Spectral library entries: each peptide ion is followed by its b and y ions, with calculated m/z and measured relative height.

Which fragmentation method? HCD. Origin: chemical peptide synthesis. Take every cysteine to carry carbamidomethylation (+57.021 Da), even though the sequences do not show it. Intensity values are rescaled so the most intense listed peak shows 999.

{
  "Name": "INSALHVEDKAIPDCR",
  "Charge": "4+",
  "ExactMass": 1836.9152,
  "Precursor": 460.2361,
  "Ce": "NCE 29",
  "masses": [175.119, 228.134, 274.118, 315.166, 330.660, 335.150, 430.226, 447.219, 450.177, 484.914, 487.740, 508.593, 537.603, 547.229, 552.261, 554.293, 575.618, 589.812, 601.795, 646.354, 660.313, 670.325, 726.867, 731.350, 762.385, 805.901, 979.484, 1103.515, 1178.616],
  "heights": [57, 74, 299, 16, 22, 451, 32, 48, 68, 37, 32, 17, 128, 999, 50, 43, 147, 116, 77, 23, 101, 107, 58, 95, 45, 30, 16, 18, 17],
  "annotation": ["y1", "b2", "y4^2", "b3", "y5^2", "y2", "y7^2", "y11^3", "y3", "y12^3", "y8^2", "y13^3", "y14^3", "y4", "y9^2", "b10^2", "y15^3", "b11^2", "y10^2", "b12^2", "y5", "y11^2", "y12^2", "y6", "y13^2", "y14^2", "b9", "y9", "b11"]
}

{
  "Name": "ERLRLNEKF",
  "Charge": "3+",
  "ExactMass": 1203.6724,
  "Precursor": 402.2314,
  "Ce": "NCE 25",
  "masses": [166.086, 278.172, 286.151, 294.181, 391.735, 456.257, 460.272, 520.304],
  "heights": [357, 19, 16, 31, 122, 313, 15, 999],
  "annotation": ["y1", "b4^2", "b2", "y2", "b6^2", "b7^2", "y7^2", "b8^2"]
}

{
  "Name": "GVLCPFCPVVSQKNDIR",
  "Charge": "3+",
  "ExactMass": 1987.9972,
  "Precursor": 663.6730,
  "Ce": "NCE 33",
  "masses": [157.097, 175.119, 270.181, 288.203, 430.212, 430.733, 517.273, 529.801, 578.328, 645.368, 658.343, 731.877, 773.426, 780.404, 851.408, 860.458, 959.527, 1058.595, 1155.648, 1315.679],
  "heights": [185, 195, 265, 776, 35, 35, 85, 33, 248, 117, 423, 133, 90, 602, 73, 556, 293, 101, 999, 220],
  "annotation": ["b2", "y1", "b3", "y2", "b4", "y7^2", "y4", "y9^2", "y10^2", "y5", "y11^2", "y12^2", "y6", "y13^2", "b15^2", "y7", "y8", "y9", "y10", "y11"]
}

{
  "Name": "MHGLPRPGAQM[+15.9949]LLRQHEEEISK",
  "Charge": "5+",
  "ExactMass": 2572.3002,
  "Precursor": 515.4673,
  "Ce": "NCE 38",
  "masses": [147.113, 234.145, 269.107, 326.128, 347.229, 439.212, 459.242, 476.271, 523.272, 525.618, 568.305, 605.314, 613.991, 634.833, 657.005, 691.375, 692.366, 700.019, 712.372, 734.357],
  "heights": [606, 798, 999, 190, 173, 99, 103, 144, 116, 38, 68, 184, 75, 81, 62, 277, 70, 61, 73, 104],
  "annotation": ["y1", "y2", "b2", "b3", "y3", "b4", "b9^2", "y4", "b10^2", "b14^3", "b15^3", "y5", "b16^3", "y10^2", "b17^3", "y11^2", "b6", "b18^3", "y18^3", "y6"]
}

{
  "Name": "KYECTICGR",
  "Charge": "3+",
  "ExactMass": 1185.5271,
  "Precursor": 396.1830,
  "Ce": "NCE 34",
  "masses": [175.119, 196.589, 232.140, 253.131, 291.123, 292.166, 392.171, 421.208, 505.255, 581.239, 606.303, 682.286, 795.371],
  "heights": [202, 30, 129, 8, 2, 39, 999, 73, 154, 42, 22, 49, 3],
  "annotation": ["y1", "y3^2", "y2", "y4^2", "b4^2", "b2", "y3", "b3", "y4", "b4", "y5", "b5", "b6"]
}

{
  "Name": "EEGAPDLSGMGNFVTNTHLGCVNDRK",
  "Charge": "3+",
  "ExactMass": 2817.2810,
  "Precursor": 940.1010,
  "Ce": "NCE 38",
  "masses": [147.113, 259.092, 303.214, 316.114, 387.151, 532.284, 549.777, 600.301, 631.352, 657.323, 707.846, 791.383, 848.404, 916.447, 961.488, 1010.478, 1053.994, 1098.547, 1110.536, 1199.595, 1216.576, 1313.638, 1414.686, 1513.754],
  "heights": [75, 284, 702, 580, 72, 220, 152, 94, 95, 104, 132, 210, 999, 67, 506, 105, 106, 390, 121, 291, 97, 305, 531, 252],
  "annotation": ["y1", "b2", "y2", "b3", "b4", "y4", "y9^2", "y10^2", "y5", "y11^2", "y12^2", "y6", "y7", "y16^2", "y8", "y18^2", "y19^2", "y9", "y20^2", "y10", "y22^2", "y11", "y12", "y13"]
}

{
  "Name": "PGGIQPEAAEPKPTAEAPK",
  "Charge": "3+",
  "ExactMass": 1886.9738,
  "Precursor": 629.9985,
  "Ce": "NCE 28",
  "masses": [147.113, 155.081, 212.103, 244.166, 315.203, 325.187, 453.246, 469.769, 605.327, 679.341, 713.383, 718.375, 750.378, 782.404, 787.396, 821.415, 822.915, 867.457, 895.968, 938.531, 950.458, 1435.743],
  "heights": [214, 195, 323, 406, 118, 271, 366, 248, 121, 133, 424, 999, 147, 300, 93, 177, 915, 222, 509, 200, 242, 59],
  "annotation": ["y1", "b2", "b3", "y2", "y3", "b4", "b5", "y9^2", "y12^2", "b7", "y7", "y14^2", "b8", "y15^2", "b16^2", "b9", "b17^2", "y17^2", "y18^2", "y9", "b10", "y14"]
}